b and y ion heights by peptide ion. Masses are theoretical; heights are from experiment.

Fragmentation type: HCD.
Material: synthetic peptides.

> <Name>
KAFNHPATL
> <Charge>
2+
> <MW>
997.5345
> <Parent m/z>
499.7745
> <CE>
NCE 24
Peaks
132.102 → 60 <y1>
200.139 → 70 <b2>
233.150 → 549 <y2>
299.658 → 20 <b5^2>
304.187 → 30 <y3>
347.208 → 30 <b3>
348.185 → 50 <b6^2>
383.703 → 769 <b7^2>
401.239 → 729 <y4>
434.227 → 999 <b8^2>
461.251 → 30 <b4>
538.298 → 70 <y5>
598.310 → 869 <b5>
652.341 → 50 <y6>
695.362 → 30 <b6>
766.399 → 370 <b7>
799.410 → 180 <y7>
867.447 → 40 <b8>
870.447 → 320 <y8>

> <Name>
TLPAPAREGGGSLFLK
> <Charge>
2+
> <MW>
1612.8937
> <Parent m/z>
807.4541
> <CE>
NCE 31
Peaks
147.113 → 140 <y1>
215.139 → 130 <b2>
260.197 → 160 <y2>
312.192 → 20 <b3>
383.229 → 20 <b4>
407.265 → 80 <y3>
520.349 → 10 <y4>
547.783 → 20 <b12^2>
604.325 → 20 <b13^2>
616.343 → 100 <y12^2>
677.859 → 20 <b14^2>
700.388 → 999 <y14^2>
734.401 → 20 <b15^2>
756.930 → 50 <y15^2>
778.446 → 20 <y8>
1094.559 → 30 <b12>
1207.643 → 80 <b13>
1231.679 → 100 <y12>
1302.716 → 20 <y13>
1354.711 → 110 <b14>
1399.769 → 150 <y14>
1467.795 → 60 <b15>

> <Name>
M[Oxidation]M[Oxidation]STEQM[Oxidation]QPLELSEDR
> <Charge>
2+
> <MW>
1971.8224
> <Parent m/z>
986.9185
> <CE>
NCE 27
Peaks
175.119 → 90 <y1>
290.146 → 110 <y2>
295.078 → 310 <b2>
382.110 → 80 <b3>
419.188 → 110 <y3>
483.158 → 50 <b4>
506.221 → 470 <y4>
612.200 → 90 <b5>
619.305 → 400 <y5>
740.259 → 80 <b6>
748.347 → 260 <y6>
839.883 → 10 <y14^2>
861.431 → 50 <y7>
887.294 → 80 <b7>
958.484 → 999 <y8>
1015.353 → 150 <b8>
1086.543 → 230 <y9>
1225.490 → 30 <b10>
1233.578 → 170 <y10>
1354.532 → 50 <b11>
1361.637 → 160 <y11>
1467.616 → 40 <b12>
1490.679 → 120 <y12>
1591.727 → 70 <y13>
1678.759 → 100 <y14>

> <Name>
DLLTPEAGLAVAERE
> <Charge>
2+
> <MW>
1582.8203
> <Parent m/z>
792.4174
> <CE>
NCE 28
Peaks
229.118 → 400 <b2>
304.162 → 40 <y2>
342.202 → 400 <b3>
433.204 → 30 <y3>
443.250 → 410 <b4>
504.241 → 100 <y4>
571.296 → 619 <y11^2>
603.310 → 60 <y5>
621.820 → 260 <y12^2>
669.345 → 50 <b6>
674.347 → 110 <y6>
740.383 → 20 <b7>
787.431 → 30 <y7>
844.452 → 140 <y8>
915.489 → 100 <y9>
1044.532 → 40 <y10>
1141.585 → 999 <y11>
1242.632 → 170 <y12>
1355.717 → 20 <y13>

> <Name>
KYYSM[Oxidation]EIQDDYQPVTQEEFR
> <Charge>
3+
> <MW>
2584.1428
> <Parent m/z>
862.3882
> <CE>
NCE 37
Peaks
175.119 → 70 <y1>
292.166 → 20 <b2>
322.187 → 140 <y2>
409.673 → 10 <b6^2>
451.230 → 70 <y3>
455.229 → 60 <b3>
503.254 → 40 <y8^2>
542.261 → 20 <b4>
580.273 → 70 <y4>
689.296 → 30 <b5>
708.331 → 90 <y5>
809.379 → 350 <y6>
818.339 → 140 <b6>
908.447 → 120 <y7>
931.423 → 110 <b7>
1005.500 → 999 <y8>
1059.482 → 30 <b8>
1133.559 → 50 <y9>
1174.509 → 20 <b9>
1289.535 → 100 <b10>
1296.622 → 10 <y10>
1452.599 → 10 <b11>

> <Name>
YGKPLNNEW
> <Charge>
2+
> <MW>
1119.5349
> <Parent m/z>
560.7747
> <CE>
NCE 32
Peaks
205.097 → 999 <y1>
221.092 → 170 <b2>
334.140 → 50 <y2>
349.187 → 200 <b3>
394.208 → 150 <b7^2>
446.240 → 30 <b4>
458.730 → 100 <b8^2>
559.324 → 210 <b5>
673.367 → 350 <b6>
772.362 → 230 <y6>
787.410 → 390 <b7>
900.457 → 150 <y7>
916.452 → 569 <b8>
957.479 → 220 <y8>

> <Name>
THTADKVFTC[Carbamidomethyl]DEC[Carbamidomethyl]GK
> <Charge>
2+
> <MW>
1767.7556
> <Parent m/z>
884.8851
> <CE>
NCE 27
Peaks
204.134 → 111 <y2>
239.114 → 999 <b2>
340.162 → 333 <b3>
364.165 → 407 <y3>
411.199 → 111 <b4>
493.208 → 407 <y4>
526.226 → 444 <b5>
654.321 → 370 <b6>
753.389 → 518 <b7>
765.832 → 703 <y13^2>
768.265 → 148 <y6>
834.361 → 185 <y14^2>
869.313 → 518 <y7>
900.457 → 444 <b8>
1001.505 → 111 <b9>
1016.381 → 851 <y8>
1115.450 → 592 <y9>
1243.545 → 370 <y10>
1276.563 → 296 <b11>
1358.572 → 111 <y11>
1429.609 → 148 <y12>
1530.656 → 370 <y13>

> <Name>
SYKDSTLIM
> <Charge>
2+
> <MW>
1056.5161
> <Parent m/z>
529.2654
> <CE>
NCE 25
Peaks
150.058 → 500 <y1>
251.103 → 30 <b2>
263.142 → 390 <y2>
398.198 → 50 <b7^2>
454.740 → 30 <b8^2>
494.225 → 40 <b4>
581.257 → 20 <b5>
682.304 → 90 <b6>
795.388 → 999 <b7>
807.428 → 130 <y7>
908.472 → 350 <b8>

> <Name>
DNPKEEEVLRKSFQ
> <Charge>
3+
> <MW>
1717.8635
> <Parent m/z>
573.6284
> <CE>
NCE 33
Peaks
147.076 → 999 <y1>
230.077 → 410 <b2>
294.145 → 30 <y2>
327.130 → 10 <b3>
389.732 → 20 <y6^2>
439.266 → 120 <y7^2>
503.788 → 40 <y8^2>
509.272 → 50 <y4>
584.267 → 20 <b5>
605.807 → 30 <b10^2>
632.830 → 180 <y10^2>
665.373 → 40 <y5>
669.854 → 20 <b11^2>
696.878 → 170 <y11^2>
745.404 → 400 <y12^2>
778.457 → 50 <y6>
786.904 → 50 <b13^2>
802.426 → 20 <y13^2>
842.353 → 50 <b7>
877.525 → 20 <y7>
1006.568 → 10 <y8>
1135.611 → 20 <y9>

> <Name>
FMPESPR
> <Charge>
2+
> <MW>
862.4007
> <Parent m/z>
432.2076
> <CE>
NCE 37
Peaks
175.119 → 699 <y1>
272.172 → 140 <y2>
293.153 → 290 <y5^2>
359.204 → 519 <y3>
488.246 → 529 <y4>
585.299 → 999 <y5>

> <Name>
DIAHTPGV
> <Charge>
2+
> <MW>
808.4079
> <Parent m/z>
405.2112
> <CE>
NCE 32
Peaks
118.086 → 999 <y1>
175.108 → 260 <y2>
229.118 → 390 <b2>
269.635 → 120 <b5^2>
272.160 → 979 <y3>
373.208 → 569 <y4>
437.214 → 310 <b4>
510.267 → 320 <y5>
538.262 → 659 <b5>
581.304 → 180 <y6>
692.336 → 400 <b7>